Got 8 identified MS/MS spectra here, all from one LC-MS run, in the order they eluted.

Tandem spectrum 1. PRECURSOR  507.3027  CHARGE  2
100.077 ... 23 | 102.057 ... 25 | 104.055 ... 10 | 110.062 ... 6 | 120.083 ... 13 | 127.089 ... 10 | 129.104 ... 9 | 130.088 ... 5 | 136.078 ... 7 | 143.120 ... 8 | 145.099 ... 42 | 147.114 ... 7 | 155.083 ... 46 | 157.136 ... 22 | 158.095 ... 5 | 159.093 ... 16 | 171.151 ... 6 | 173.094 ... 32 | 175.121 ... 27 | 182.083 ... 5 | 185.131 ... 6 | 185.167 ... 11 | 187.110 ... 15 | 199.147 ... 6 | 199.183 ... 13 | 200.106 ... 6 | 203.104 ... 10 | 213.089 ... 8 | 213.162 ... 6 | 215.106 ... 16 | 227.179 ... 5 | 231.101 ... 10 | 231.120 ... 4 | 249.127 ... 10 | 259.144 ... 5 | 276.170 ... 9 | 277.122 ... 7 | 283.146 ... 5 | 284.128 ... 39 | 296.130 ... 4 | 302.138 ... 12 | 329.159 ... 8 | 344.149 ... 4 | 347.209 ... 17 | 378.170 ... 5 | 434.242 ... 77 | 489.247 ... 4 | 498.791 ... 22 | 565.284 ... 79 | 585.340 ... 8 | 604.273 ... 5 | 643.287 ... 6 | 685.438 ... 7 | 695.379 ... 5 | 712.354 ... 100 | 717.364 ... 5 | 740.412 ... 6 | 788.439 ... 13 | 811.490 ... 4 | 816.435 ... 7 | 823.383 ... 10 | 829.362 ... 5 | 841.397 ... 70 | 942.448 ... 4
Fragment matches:
y1 175.121
y6 685.438
b3 329.159
b7 740.412
y1-NH3 158.095
parent-NH3++ 498.791
Proposed sequence: RGDAILNVR, 90%

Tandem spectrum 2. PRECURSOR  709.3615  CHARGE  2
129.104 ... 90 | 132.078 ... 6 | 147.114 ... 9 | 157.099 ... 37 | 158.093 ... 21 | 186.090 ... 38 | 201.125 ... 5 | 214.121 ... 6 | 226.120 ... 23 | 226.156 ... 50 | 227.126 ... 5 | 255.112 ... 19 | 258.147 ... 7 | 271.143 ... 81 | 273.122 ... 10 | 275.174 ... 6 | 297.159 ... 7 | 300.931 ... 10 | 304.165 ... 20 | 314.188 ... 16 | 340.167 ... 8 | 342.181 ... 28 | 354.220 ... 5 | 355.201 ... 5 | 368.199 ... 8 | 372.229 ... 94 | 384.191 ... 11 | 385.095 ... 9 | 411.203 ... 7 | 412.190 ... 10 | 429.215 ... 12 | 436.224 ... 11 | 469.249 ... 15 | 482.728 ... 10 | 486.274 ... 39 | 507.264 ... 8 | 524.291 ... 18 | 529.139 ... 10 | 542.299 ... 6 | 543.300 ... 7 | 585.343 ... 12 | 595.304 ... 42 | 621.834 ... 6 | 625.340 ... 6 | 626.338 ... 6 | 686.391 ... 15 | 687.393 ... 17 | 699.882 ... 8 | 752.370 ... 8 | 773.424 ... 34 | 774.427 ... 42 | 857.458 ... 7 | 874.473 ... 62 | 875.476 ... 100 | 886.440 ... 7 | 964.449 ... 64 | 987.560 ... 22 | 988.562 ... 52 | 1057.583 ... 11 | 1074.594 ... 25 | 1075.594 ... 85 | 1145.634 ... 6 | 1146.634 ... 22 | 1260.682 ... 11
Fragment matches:
y2 304.165
y6 752.370
y8 964.449
y8++ 482.728
y10++ 595.304
b8 886.440
y1-NH3 158.093
a2 201.125
Proposed sequence: LDPKPDGYLDER, 90%

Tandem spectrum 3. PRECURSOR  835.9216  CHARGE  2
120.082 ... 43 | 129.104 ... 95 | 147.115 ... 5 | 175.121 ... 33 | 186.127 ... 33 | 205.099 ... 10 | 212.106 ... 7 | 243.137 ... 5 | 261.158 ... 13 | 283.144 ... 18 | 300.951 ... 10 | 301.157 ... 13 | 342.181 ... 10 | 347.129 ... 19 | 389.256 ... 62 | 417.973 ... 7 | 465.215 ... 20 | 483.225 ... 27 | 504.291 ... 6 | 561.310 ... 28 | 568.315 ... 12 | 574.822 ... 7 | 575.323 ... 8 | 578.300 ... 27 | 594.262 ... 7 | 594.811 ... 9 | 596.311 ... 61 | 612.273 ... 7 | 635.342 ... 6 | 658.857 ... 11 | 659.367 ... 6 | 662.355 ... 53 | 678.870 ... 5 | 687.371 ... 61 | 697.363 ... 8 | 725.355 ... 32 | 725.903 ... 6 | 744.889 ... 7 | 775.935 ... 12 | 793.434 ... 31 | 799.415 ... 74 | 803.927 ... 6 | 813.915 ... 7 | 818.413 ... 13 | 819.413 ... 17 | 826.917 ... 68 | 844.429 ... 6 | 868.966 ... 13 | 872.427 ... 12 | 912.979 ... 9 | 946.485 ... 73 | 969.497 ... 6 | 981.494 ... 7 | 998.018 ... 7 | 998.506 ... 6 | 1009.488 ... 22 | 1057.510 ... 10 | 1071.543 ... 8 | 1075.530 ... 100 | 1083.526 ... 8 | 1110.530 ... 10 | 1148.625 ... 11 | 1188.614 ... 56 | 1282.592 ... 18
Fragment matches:
y1 175.121
y3 389.256
y5 561.310
y6 662.355
y7 799.415
y8 946.485
y9 1075.530
y10 1188.614
y10++ 594.811
y11++ 658.857
y12++ 687.371
y13++ 744.889
b5 483.225
b6 596.311
b7 725.355
b8 872.427
b9 1009.488
b10 1110.530
b12 1282.592
y9-H2O 1057.510
b5-H2O 465.215
b6-H2O 578.300
a6 568.315
a7 697.363
a8 844.429
a9 981.494
parent-H2O++ 826.917
internal-GK 186.127
internal-IE 243.137
internal-DGK 301.157
immonium F 120.082
Proposed sequence: [Gln->pyro-Glu]-QADGKIEFHTGDTLR, 99%

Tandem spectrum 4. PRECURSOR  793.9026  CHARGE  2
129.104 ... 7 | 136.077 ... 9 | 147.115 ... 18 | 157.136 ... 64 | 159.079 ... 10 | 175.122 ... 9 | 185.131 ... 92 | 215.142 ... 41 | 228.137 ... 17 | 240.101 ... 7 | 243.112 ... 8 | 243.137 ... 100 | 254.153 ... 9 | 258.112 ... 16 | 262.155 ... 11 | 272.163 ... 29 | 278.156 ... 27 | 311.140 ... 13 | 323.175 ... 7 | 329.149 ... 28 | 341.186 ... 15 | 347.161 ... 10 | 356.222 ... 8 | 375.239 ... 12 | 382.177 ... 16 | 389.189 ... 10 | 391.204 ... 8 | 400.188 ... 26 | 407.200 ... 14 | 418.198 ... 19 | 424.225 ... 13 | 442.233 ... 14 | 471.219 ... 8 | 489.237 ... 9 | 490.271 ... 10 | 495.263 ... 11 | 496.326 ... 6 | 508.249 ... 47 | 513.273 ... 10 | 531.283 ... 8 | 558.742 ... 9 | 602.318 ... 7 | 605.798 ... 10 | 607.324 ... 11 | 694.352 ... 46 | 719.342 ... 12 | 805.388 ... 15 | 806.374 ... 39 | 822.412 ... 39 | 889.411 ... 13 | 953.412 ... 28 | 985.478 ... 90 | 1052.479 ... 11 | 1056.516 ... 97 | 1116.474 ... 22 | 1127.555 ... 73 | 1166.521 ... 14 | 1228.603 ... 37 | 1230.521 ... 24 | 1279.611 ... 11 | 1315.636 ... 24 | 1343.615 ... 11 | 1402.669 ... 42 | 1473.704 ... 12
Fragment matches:
y1 147.115
y2 278.156
y3 407.200
y4 508.249
y5 607.324
y6 694.352
y7 822.412
y8 985.478
y9 1056.516
y10 1127.555
y11 1228.603
y12 1315.636
y13 1402.669
y14 1473.704
b2 185.131
b3 272.163
b6 531.283
b7 602.318
y1-H2O 129.104
y3-H2O 389.189
y7-NH3 805.388
y11-H2O++ 605.798
b3-H2O 254.153
b4-H2O 341.186
b5-H2O 442.233
b6-H2O 513.273
a2 157.136
internal-AS 159.079
internal-ASST 347.161
immonium Y 136.077
Proposed sequence: IASSTAAYQSVTEMK, 99%

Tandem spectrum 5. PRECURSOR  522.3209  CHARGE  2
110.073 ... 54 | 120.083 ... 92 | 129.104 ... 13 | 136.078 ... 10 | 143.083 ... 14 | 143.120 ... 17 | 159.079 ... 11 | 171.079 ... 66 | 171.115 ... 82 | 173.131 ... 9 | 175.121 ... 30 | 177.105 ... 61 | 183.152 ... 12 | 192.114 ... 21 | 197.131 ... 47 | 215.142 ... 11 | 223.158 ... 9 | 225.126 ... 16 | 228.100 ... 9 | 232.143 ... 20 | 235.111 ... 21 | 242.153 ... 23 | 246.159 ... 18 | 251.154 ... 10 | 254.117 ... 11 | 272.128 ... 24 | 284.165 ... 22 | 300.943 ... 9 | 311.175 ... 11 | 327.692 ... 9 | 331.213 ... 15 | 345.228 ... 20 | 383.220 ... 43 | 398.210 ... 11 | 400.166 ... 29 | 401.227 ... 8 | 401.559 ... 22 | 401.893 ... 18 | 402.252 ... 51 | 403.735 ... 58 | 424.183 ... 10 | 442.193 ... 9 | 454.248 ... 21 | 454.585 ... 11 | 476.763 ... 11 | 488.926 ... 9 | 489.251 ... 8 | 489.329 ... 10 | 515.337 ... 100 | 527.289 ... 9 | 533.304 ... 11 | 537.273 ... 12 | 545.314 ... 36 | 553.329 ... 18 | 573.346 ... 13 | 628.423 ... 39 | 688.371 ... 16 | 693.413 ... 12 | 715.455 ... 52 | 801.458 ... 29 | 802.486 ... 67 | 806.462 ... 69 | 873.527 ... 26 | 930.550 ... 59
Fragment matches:
y1 175.121
y2 232.143
y3 331.213
y4 402.252
y5 515.337
y6 628.423
y7 715.455
y8 802.486
y9 873.527
y10 930.550
b2 171.115
b3 242.153
b4-H2O 311.175
b5-H2O 398.210
a2 143.120
Proposed sequence: LGASSIIAVGR, 99%

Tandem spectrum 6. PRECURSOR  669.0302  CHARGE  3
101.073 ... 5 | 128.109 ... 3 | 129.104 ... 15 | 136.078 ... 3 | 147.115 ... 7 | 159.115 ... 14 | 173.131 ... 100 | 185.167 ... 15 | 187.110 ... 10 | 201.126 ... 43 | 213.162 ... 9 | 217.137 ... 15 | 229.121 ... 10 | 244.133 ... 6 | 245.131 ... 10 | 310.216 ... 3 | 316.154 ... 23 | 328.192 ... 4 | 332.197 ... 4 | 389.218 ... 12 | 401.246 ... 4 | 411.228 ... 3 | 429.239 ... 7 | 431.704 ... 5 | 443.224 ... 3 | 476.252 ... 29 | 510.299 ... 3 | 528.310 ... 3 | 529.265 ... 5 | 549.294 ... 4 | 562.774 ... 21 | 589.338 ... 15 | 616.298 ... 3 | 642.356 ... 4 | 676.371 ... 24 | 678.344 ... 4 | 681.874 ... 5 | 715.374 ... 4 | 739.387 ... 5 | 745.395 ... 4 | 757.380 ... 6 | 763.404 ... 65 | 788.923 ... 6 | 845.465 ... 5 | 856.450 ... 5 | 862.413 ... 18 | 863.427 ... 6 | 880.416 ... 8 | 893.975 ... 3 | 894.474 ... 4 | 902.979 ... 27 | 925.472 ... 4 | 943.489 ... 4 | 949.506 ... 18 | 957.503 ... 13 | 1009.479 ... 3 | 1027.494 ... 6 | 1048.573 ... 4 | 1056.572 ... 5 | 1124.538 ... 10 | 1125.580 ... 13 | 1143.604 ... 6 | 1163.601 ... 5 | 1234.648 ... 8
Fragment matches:
y1 147.115
y3 332.197
y4 389.218
y5 476.252
y6 589.338
y7 676.371
y8 763.404
y10 949.506
y11 1048.573
y12 1163.601
y13 1234.648
y14++ 681.874
y15++ 739.387
y16++ 788.923
y17++ 845.465
y18++ 902.979
b2 201.126
b3 316.154
b4 429.239
b5 528.310
b9 957.503
b10 1056.572
b11 1143.604
y1-H2O 129.104
y8-H2O 745.395
y18-H2O++ 893.975
y18-NH3++ 894.474
b4-H2O 411.228
b5-H2O 510.299
a2 173.131
a4 401.246
internal-VS-CO 159.115
internal-LV-CO 185.167
internal-VS 187.110
internal-LV 213.162
internal-DL 229.121
internal-DK 244.133
internal-VDL 328.192
immonium Q 101.073
Proposed sequence: TVDLVDKADVSVSSLSGGQK, 99%

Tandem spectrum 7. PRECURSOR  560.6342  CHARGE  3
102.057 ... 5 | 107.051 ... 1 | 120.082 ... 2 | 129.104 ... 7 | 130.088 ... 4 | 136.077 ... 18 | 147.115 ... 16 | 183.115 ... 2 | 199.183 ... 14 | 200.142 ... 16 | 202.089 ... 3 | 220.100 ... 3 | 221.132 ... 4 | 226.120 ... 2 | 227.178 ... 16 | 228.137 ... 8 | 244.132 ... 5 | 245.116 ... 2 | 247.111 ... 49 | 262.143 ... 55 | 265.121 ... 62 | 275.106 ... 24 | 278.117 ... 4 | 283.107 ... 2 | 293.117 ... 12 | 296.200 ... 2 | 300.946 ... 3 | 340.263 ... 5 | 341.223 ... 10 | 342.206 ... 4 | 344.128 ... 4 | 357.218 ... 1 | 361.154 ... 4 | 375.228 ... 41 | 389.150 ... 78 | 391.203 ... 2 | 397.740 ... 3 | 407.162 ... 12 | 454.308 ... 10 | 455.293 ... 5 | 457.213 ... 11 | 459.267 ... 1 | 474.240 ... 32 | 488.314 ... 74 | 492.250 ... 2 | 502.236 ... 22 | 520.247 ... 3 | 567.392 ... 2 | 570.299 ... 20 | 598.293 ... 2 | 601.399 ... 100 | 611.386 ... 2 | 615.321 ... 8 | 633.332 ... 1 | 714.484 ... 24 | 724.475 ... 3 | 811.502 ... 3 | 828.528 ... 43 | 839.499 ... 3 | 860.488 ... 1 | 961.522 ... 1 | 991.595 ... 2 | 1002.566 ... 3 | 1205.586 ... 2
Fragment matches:
y1 147.115
y8 961.522
y10 1205.586
b2 227.178
y1-NH3 130.088
a2 199.183
immonium E 102.057
immonium F 120.082
Proposed sequence: LITFDETTQSFHLK, 90%

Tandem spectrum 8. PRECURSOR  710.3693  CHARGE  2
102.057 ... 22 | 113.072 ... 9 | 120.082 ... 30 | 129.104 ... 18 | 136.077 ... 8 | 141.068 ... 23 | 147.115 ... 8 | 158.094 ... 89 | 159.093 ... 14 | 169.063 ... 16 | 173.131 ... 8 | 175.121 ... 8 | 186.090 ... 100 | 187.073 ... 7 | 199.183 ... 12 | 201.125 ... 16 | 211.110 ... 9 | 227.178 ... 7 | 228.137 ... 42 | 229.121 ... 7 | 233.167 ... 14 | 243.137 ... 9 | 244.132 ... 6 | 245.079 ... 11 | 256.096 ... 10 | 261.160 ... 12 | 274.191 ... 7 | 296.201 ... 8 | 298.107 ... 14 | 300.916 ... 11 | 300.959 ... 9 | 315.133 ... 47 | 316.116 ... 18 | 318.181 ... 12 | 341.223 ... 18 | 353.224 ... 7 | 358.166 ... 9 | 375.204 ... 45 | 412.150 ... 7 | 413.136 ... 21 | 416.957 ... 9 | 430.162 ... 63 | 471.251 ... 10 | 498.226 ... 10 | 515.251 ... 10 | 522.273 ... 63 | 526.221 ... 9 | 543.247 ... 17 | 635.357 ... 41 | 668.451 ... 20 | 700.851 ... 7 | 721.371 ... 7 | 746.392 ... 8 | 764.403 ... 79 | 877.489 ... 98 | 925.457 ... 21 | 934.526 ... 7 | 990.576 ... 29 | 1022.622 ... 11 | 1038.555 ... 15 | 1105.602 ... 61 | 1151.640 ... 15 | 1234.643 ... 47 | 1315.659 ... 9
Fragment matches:
y1 147.115
y2 261.160
y3 318.181
y4 375.204
y5 522.273
y6 635.357
y7 764.403
y8 877.489
y9 990.576
y10 1105.602
y11 1234.643
b2 186.090
b3 315.133
b4 430.162
b5 543.247
y1-H2O 129.104
y2-NH3 244.132
y7-H2O 746.392
b2-NH3 169.063
b3-NH3 298.107
b4-H2O 412.150
b4-NH3 413.136
b5-NH3 526.221
a2 158.094
a5 515.251
internal-II-CO 199.183
internal-DI-CO 201.125
internal-II 227.178
internal-DI 229.121
internal-IE 243.137
internal-ED 245.079
internal-AED 316.116
internal-EDI 358.166
internal-EDII 471.251
immonium E 102.057
immonium F 120.082
Proposed sequence: NAEDIIEIFGGNK, 99%

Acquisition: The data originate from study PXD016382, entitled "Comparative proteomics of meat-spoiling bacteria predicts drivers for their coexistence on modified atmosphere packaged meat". The sample: material: bacterial cells; medium: meat simulation medium; time: exponential growth phase. Digestion: trypsin. Mass spectrometer: Q Exactive HF-X. Fragmentation method: HCD.